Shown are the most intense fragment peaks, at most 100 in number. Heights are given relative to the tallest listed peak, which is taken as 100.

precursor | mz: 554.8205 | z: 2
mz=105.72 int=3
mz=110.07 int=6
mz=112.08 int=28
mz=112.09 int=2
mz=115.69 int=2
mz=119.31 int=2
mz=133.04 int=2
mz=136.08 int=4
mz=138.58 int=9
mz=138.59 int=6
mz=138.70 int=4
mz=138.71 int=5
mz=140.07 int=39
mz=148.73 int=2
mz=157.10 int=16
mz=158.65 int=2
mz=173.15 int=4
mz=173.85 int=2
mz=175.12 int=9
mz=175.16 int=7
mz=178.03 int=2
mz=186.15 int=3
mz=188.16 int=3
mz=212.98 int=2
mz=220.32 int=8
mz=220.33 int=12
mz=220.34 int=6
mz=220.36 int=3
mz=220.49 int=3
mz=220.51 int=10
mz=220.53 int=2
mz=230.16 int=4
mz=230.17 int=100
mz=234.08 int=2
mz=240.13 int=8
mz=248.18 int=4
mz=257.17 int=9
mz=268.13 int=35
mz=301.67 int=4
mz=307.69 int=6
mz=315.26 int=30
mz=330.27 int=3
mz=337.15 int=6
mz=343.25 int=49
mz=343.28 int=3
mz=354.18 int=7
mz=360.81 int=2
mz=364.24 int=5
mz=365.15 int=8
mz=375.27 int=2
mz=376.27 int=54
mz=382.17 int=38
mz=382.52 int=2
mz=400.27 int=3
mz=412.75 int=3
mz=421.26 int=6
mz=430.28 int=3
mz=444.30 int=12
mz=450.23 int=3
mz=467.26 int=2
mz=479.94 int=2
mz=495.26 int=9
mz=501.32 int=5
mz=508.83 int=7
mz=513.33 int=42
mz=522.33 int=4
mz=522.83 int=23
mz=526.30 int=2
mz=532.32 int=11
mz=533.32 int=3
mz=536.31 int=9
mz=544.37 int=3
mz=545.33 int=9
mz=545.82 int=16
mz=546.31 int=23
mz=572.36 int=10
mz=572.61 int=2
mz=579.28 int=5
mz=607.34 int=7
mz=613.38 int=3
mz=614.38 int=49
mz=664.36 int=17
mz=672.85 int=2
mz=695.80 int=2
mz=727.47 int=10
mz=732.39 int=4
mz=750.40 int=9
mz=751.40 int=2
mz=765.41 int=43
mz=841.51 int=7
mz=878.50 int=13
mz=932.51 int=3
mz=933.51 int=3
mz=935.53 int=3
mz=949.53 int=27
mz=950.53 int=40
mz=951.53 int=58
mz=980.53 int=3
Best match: [+42.0106]-PQNLTHK[+229.1629] [99%]
Modifications: acetylation on the N-terminus and a TMT 6/10/11-plex tag on K7; Molecular formula: C46[13C]4H82N13[15N]O14; Monoisotopic mass: 1107.6239 Da; Precursor error: +2.3 ppm; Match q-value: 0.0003
Identified fragments: 230.17 (whole tag); 376.27 (y(1)); 614.38 (y(3)); 513.33 (y(2)); 140.07 (b(1)); 382.17 (b(3)); 268.13 (b(2)); 112.08 (a(1)); 546.31 (precursor-NH3^2+); 545.82 (precursor-H2O^2+); 727.47 (y(4)); 495.26 (b(4)); 365.15 (b(3)-NH3); 240.13 (a(2)); 354.18 (a(3)); 841.51 (y(5)); 421.26 (y(5)^2+); 110.07 (immonium H); 364.24 (y(4)^2+); 579.28 (b(5)-NH3); 412.75 (y(5)-NH3^2+); 467.26 (a(4))

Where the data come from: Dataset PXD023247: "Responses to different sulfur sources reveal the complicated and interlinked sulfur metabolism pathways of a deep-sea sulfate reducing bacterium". In terms of species, the sample is from Oceanidesulfovibrio marinus. The sample: run type: fraction series; strain: CS1; material: cells. The enzyme used for digestion was trypsin. These are HCD spectra acquired on Q Exactive Plus.